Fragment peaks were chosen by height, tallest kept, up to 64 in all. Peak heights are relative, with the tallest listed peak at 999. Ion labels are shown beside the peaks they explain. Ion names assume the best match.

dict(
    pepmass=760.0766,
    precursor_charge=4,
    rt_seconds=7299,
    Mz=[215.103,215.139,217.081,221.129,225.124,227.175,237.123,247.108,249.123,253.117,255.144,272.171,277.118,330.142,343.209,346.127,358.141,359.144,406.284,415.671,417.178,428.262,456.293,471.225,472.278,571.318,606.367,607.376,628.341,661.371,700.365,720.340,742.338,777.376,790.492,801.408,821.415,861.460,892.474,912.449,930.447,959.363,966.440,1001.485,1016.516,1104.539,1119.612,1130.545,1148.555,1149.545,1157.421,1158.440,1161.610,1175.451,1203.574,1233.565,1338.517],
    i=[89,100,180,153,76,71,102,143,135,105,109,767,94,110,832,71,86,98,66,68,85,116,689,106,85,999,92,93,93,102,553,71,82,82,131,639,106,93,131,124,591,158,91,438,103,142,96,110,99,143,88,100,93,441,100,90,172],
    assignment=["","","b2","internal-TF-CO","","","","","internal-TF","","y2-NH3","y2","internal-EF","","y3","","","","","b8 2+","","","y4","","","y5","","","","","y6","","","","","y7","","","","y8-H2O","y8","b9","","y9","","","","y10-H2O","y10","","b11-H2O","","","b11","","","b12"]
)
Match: TDSTHSSNESEYTFSSEFAETEDIAPR, 99%
Modified residues: none
Chemical formula: C127H185N33O54
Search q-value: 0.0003
Precursor neutral mass: 3036.277 Da
Order not fixed by the main ion series: T1-D2, S3-N8, S10-E11, T13-E17, P26-R27

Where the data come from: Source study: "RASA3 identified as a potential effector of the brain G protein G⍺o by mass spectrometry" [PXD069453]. Species: Mus musculus. Sample conditions: material: whole brain lysate immunoprecipitate; treatment: anti-Gαo IP, GDP; dose: 100 µM nucleotide; extract: gel plug in-gel tryptic digest. The peptides come from proteins digested with trypsin. Measured on Q Exactive Plus (HCD).